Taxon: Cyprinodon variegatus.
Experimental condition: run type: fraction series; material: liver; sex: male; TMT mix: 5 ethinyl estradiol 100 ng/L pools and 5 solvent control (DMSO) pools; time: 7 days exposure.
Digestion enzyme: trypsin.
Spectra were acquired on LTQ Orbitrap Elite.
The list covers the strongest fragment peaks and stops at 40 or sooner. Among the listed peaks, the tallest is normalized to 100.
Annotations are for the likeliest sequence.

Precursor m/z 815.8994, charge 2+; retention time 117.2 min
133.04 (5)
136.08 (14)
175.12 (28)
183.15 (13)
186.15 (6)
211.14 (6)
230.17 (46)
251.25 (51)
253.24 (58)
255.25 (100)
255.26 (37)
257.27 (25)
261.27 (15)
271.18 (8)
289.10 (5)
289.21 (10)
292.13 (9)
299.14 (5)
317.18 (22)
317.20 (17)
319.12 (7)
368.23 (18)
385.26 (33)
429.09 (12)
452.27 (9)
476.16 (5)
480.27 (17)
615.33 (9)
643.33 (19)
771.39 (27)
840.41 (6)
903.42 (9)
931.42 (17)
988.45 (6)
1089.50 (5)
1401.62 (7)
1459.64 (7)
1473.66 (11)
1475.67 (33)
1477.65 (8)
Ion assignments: {"175.12": "y_1+ +R", "385.26": "y_3+ +PL", "317.20": "b_1+ +[+229.1629]-S", "480.27": "b_2+ +Y", "643.33": "b_3+ +Y", "771.39": "b_4+ +Q", "931.42": "b_5+ +C[+57.0215]", "271.18": "y_2-NH3+", "368.23": "y_3-NH3+", "289.21": "a_1+", "452.27": "a_2+", "615.33": "a_3+", "903.42": "a_5+", "476.16": "internal C[+57.0215]WE", "133.04": "Imm-C(cam)", "136.08": "Imm-Y", "230.17": "intact tag"}
Leading candidate: [+229.1629]-SYYQC[+57.0215]WEPLR
Confidence: confident, 99%
Alternatives: none
Elemental formula: C72[13C]4H108N17[15N]O20S
Theoretical neutral mass: 1629.7813 Da
Mass error: +1.8 ppm
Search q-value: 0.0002
Source protein: Homogentisate 1,2-dioxygenase (A0A3Q2CKA6)
Protein positions: 422-431
Taxon: Cyprinodon variegatus